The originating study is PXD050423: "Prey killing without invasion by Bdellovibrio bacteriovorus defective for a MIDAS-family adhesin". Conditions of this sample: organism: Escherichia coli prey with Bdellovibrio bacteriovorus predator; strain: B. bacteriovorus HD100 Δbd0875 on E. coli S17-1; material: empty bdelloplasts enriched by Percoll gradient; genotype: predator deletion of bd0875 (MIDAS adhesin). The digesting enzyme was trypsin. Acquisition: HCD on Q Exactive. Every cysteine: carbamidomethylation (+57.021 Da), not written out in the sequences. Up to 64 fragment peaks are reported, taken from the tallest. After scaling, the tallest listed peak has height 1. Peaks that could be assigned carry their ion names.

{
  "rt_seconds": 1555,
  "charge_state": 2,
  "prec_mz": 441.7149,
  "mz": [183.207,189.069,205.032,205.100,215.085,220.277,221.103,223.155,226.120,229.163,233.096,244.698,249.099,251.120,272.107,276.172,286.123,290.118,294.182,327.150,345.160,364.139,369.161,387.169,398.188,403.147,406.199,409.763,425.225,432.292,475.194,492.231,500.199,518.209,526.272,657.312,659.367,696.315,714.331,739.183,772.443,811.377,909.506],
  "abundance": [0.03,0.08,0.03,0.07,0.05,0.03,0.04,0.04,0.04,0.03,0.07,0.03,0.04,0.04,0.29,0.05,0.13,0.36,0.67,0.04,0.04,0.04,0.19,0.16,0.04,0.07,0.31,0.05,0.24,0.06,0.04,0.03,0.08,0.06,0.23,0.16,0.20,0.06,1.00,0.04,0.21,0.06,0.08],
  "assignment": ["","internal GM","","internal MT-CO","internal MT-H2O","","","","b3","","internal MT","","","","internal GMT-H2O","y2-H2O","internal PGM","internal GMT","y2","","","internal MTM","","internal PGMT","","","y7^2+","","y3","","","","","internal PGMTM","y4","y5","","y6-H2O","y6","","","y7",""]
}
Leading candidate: APGMTMFK
Assignment confidence: near certain
Modifications: none
Elemental formula: C39H63N9O10S2
Mass error: +1.5 ppm
Intensity explained: 74%
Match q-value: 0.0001
Observed mass: 881.415 Da
Residues whose order the peaks leave open: F7-K8